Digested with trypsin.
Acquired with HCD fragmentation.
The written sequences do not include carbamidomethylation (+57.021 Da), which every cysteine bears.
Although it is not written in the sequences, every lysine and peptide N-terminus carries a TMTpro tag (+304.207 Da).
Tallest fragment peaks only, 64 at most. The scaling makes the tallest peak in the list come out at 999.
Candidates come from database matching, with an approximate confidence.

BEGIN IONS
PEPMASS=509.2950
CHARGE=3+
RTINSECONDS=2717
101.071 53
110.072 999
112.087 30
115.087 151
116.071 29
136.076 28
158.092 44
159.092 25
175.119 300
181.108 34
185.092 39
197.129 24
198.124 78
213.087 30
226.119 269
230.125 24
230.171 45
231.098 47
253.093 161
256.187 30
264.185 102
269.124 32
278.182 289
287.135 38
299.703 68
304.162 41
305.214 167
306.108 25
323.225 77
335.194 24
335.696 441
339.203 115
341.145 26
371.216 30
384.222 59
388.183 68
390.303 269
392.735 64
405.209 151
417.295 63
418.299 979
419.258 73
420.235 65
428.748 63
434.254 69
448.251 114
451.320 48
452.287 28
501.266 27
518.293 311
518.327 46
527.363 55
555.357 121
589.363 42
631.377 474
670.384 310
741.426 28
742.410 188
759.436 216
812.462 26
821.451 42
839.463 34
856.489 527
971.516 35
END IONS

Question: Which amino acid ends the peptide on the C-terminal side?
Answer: Arginine, written R.

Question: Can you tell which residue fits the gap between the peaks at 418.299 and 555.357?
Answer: gap=137.058; residue=histidine (H); residue mass=137.059

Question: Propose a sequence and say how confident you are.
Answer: IHDPQLLTER
Confidence: confident, 99%

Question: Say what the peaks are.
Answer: imm H 110.072; b1 418.299; y7 856.489; y5 631.377; b3^2 335.696; y4 518.293; b3 670.384; y1 175.119; b2^2 278.182; a1 390.303; internal PQ 226.119; y6 759.436; y6-NH3 742.410; tag ion 305.214; internal HD 253.093; y3 405.209; b2 555.357; internal PQL 339.203; b5^2 448.251; internal PQ-CO 198.124; y3-NH3 388.183; y7-NH3^2 420.235; y7^2 428.748; b4^2 384.222; a2 527.363; imm Q 101.071; internal TE 231.098; y1-NH3 158.092; y2 304.162; internal DP-CO 185.092; y2-NH3 287.135; y8 971.516; y7-NH3 839.463; internal DP 213.087; y6-H2O^2 371.216; imm R-NH3 112.087; y6-H2O 741.426; internal PQLL 452.287; y4-NH3 501.266; internal DPQ 341.145

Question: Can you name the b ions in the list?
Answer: b1, b2, b3, b4 and b5.

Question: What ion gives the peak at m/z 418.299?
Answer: The peak at m/z 418.299 is assigned to b1, which represents the first residue (I), charge 1+.

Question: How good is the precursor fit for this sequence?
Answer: The deviation from the calculated m/z of 509.2934 is +3.1 ppm.

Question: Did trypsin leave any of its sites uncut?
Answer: It has none.